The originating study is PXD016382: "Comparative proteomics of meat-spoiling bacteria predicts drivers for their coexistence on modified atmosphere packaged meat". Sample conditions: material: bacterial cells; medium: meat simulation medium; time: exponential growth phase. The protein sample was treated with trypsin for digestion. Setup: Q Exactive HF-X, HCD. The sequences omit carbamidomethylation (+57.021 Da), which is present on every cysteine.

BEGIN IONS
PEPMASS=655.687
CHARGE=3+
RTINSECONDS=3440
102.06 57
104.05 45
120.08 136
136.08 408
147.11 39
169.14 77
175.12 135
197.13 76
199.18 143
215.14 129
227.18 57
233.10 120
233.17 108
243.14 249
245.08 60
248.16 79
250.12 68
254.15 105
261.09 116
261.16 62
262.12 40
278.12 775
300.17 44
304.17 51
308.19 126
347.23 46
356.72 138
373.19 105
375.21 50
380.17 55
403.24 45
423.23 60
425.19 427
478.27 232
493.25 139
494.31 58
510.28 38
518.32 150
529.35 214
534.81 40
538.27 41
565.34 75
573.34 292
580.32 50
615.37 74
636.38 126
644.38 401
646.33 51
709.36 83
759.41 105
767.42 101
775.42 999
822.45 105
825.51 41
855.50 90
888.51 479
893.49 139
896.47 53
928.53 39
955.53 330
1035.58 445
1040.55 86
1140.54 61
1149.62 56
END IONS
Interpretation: APHVLPPIDEEMAAFVTK
Probability correct: 90%
Modifications: none; Molecular formula: C90H141N21O26S; Intensity explained: 15%; Cleavages seen: 12 of 17; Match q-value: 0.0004; Residues the ladder does not order: A1-L5, D9-E10
Fragment annotation: Imm-E 102.06 | Imm-M 104.05 | Imm-F 120.08 | y1 147.11 | y2 248.16 | b6^2+ 308.19 | y3 347.23 | b7^2+ 356.72 | y7-H2O^2+ 375.21 | y4 494.31 | b5 518.32 | y5 565.34 | b6 615.37 | y6 636.38 | y7 767.42 | b8 825.51 | y8 896.47 | y10 1140.54